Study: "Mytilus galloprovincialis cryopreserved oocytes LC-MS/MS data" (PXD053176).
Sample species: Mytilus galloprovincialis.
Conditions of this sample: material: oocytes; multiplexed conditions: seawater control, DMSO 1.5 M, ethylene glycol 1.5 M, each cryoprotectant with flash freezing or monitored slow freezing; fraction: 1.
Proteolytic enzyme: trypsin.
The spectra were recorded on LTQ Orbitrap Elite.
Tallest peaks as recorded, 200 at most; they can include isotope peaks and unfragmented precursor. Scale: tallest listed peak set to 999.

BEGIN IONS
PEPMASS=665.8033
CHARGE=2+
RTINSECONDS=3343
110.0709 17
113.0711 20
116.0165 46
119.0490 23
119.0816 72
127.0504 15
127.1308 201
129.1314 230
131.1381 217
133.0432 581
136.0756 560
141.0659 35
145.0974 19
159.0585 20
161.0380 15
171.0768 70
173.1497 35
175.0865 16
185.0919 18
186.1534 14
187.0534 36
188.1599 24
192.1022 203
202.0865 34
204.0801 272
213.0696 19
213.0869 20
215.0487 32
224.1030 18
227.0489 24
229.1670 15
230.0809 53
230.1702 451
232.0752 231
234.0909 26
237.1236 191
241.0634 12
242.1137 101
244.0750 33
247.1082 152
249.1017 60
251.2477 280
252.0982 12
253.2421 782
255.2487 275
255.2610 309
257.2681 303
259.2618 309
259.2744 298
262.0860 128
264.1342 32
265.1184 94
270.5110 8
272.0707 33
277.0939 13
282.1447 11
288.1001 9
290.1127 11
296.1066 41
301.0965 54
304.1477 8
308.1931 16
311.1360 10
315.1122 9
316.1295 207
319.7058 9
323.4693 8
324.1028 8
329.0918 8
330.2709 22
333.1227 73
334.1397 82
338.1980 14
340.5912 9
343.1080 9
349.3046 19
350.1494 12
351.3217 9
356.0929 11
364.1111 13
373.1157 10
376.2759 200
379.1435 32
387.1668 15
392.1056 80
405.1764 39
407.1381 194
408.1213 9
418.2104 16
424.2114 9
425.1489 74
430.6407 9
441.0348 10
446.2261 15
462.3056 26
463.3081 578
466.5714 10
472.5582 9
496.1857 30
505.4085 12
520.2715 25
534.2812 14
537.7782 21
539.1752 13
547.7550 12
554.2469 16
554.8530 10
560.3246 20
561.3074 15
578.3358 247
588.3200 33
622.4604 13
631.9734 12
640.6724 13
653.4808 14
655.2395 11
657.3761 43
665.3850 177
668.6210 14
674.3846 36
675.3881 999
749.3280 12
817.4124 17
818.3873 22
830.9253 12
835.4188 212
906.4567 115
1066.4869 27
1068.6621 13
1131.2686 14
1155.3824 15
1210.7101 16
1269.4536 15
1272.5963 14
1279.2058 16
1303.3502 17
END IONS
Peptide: YTC(+57.02)AC(+57.02)PDSK(+229.16)
Reliability: confident
Elemental formula: C52[13C]4H88N13[15N]O19S2; Calculated mass: 1329.5896 Da; Precursor mass error: +1.8 ppm; Explained intensity: 49%; Bonds covered: 7 of 8; Residues whose order the peaks leave open: Y1-T2
Annotated peaks:
ion	m/z
reporter	127.1308
reporter	129.1314
reporter	131.1381
immonium C(cam)	133.0432
immonium Y	136.0756
whole tag	230.1702
a(2)	237.1236
b(2)-H2O	247.1082
b(2)	265.1184
internal TC(+57.02)A-H2O	315.1122
internal TC(+57.02)A	333.1227
y(4)²⁺	338.1980
internal C(+57.02)PD	373.1157
y(1)	376.2759
internal C(+57.02)AC(+57.02)	392.1056
b(3)-H2O	407.1381
y(5)²⁺	418.2104
b(3)	425.1489
y(2)	463.3081
b(4)	496.1857
y(3)-H2O	560.3246
y(3)-NH3	561.3074
y(3)	578.3358
y(4)-H2O	657.3761
y(4)	675.3881
y(5)-H2O	817.4124
y(5)-NH3	818.3873
y(5)	835.4188
y(6)	906.4567
y(7)	1066.4869